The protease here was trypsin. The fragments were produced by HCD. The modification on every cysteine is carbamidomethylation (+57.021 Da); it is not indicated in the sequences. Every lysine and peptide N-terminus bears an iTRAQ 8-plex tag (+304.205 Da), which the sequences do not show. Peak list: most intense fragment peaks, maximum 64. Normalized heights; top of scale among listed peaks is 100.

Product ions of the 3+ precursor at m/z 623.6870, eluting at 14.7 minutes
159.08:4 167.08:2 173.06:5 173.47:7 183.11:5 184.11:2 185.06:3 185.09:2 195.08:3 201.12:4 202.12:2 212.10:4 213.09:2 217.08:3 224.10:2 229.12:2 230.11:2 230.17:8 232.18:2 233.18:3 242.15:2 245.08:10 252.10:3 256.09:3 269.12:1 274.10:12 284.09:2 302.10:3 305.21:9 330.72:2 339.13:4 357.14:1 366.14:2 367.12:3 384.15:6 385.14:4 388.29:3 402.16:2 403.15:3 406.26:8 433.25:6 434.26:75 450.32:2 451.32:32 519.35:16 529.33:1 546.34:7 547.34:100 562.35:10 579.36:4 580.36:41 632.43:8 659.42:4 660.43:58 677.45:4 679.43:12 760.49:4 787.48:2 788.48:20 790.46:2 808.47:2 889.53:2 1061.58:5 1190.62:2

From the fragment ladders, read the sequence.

Precursor record: m/z 623.6870 | charge 3+ | neutral mass 1868.039 Da.

y ladder from the C-terminus, baseline water + proton = 19.018:
y1 451.32: +432.30 = K(+304.21)
y2 580.36: +129.04 = E
y3 679.43: +99.07 = V
y4 808.47: +129.04 = E
From: last y ion; to: whole peptide (MH+); difference: 1060.58 = an open gap

b series, reading in from the N-terminus, initial value a proton (1.007):
b1 434.26: +433.25 = E with the terminal +304.21
b2 547.34: +113.08 = L/I
b3 660.43: +113.09 = L/I
b4 788.48: +128.05 = Q
b5 889.53: +101.05 = T
b7 1061.58: +172.05 = tentatively D + G, order unknown
b8 1190.62: +129.04 = E
From the final b ion to the full peptide (MH+, water subtracted): 660.42 = an open gap

Reading, N- to C-terminus: ELLQT[gap 172.05]EVEK (unresolved stretches are given as masses). L stands for leucine or isoleucine, which have the same mass.

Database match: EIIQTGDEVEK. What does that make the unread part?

GD accounts for the 172.05 gap (calc. 172.048).
Whole peptide: calculated 1868.035 Da, measured 1868.039.

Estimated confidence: secure
Peak annotations: 159.08 = internal TG; 173.06 = internal GD; 201.12 = internal EV-CO; 202.12 = internal QT-CO; 212.10 = internal QT-H2O; 217.08 = internal DE-CO; 229.12 = internal EV; 230.11 = internal QT; 242.15 = internal IQ; 245.08 = internal DE; 256.09 = internal TGD-H2O; 274.10 = internal TGD; 284.09 = internal GDE-H2O; 302.10 = internal GDE; 305.21 = tag ion; 402.16 = internal QTGD; 403.15 = internal TGDE; 406.26 = a1; 434.26 = b1; 451.32 = y1; 519.35 = a2; 529.33 = b2-H2O; 547.34 = b2; 562.35 = y2-H2O; 580.36 = y2; 632.43 = a3; 660.43 = b3; 679.43 = y3; 760.49 = a4; 788.48 = b4; 790.46 = y4-H2O; 808.47 = y4; 889.53 = b5; 1061.58 = b7; 1190.62 = b8